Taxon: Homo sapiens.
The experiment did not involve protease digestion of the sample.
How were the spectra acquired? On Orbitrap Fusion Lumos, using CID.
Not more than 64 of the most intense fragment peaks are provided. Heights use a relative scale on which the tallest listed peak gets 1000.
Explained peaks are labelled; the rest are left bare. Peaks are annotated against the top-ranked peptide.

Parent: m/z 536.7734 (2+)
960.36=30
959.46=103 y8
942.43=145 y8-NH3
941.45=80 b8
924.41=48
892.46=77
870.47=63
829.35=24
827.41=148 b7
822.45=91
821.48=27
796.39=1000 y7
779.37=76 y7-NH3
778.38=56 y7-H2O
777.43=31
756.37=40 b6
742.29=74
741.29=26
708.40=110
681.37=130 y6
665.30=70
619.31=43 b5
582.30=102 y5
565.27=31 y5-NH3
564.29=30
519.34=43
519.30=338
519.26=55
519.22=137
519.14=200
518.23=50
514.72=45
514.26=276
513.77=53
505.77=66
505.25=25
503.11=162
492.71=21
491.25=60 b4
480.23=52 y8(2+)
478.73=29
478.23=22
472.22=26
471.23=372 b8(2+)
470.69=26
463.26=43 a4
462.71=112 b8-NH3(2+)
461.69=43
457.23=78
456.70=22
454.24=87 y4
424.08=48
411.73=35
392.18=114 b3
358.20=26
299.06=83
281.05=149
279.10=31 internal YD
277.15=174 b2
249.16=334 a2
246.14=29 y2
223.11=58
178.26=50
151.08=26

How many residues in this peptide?
It contains 9 residues.

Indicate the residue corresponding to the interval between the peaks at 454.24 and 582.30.
The observed gap, 128.06, agrees with the residue mass of glutamine (Q), 128.06.

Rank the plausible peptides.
{"IYDVQHANL": "99%"}

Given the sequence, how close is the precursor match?
The m/z calculates to 536.7747, so the error is -2.5 ppm.